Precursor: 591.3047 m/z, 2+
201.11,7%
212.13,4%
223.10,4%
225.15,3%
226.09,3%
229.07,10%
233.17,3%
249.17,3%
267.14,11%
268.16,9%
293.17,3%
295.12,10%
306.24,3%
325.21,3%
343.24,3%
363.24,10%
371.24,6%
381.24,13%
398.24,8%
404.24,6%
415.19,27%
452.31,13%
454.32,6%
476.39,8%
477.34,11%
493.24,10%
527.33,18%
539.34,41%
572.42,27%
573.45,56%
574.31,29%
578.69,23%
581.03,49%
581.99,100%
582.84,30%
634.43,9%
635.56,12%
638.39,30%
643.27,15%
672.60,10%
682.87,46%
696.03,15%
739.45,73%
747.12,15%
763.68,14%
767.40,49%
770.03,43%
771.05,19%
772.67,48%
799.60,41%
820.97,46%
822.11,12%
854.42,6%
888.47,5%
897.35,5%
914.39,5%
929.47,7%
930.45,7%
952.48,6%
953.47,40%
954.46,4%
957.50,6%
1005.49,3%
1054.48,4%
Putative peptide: NNWEVSALSR(+6.02) 99%
Modified residues: a heavy SILAC label on R10
Formula: C44[13C]6H78N16O17
Calculated mass: 1180.5932 Da
Error: +1.4 ppm
Cleavages seen: 7 of 9
Precursor neutral mass: 1180.595 Da
Labelled peaks:
201.11,7% [a(2)]
212.13,4% [b(2)-NH3]
223.10,4% [n/a]
225.15,3% [n/a]
226.09,3% [n/a]
229.07,10% [b(2)]
233.17,3% [n/a]
249.17,3% [n/a]
267.14,11% [n/a]
268.16,9% [y(2)]
293.17,3% [n/a]
295.12,10% [n/a]
306.24,3% [n/a]
325.21,3% [n/a]
343.24,3% [n/a]
363.24,10% [y(3)-H2O]
371.24,6% [n/a]
381.24,13% [y(3)]
398.24,8% [b(3)-NH3]
404.24,6% [n/a]
415.19,27% [b(3)]
452.31,13% [y(4)]
454.32,6% [n/a]
476.39,8% [n/a]
477.34,11% [y(8)++]
493.24,10% [n/a]
527.33,18% [b(4)-NH3]
539.34,41% [y(5)]
572.42,27% [n/a]
573.45,56% [n/a]
574.31,29% [n/a]
578.69,23% [n/a]
581.03,49% [n/a]
581.99,100% [precursor-H2O++]
582.84,30% [n/a]
634.43,9% [n/a]
635.56,12% [n/a]
638.39,30% [y(6)]
643.27,15% [b(5)]
672.60,10% [n/a]
682.87,46% [n/a]
696.03,15% [n/a]
739.45,73% [n/a]
747.12,15% [n/a]
763.68,14% [n/a]
767.40,49% [y(7)]
770.03,43% [n/a]
771.05,19% [n/a]
772.67,48% [n/a]
799.60,41% [n/a]
820.97,46% [n/a]
822.11,12% [n/a]
854.42,6% [n/a]
888.47,5% [n/a]
897.35,5% [b(8)-NH3]
914.39,5% [b(8)]
929.47,7% [n/a]
930.45,7% [n/a]
952.48,6% [n/a]
953.47,40% [y(8)]
954.46,4% [y(8) iso1]
957.50,6% [n/a]
1005.49,3% [n/a]
1054.48,4% [n/a]

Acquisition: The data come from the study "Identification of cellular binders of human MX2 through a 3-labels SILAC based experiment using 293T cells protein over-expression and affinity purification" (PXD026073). The biological source of the sample is Homo sapiens. Sample conditions: strain: 293T; material: cell lysate; extract: streptavidin affinity purification. The peptides come from proteins digested with trypsin. Acquisition instrument: LTQ Orbitrap Velos. Fragment m/z values are accurate only to about 0.5.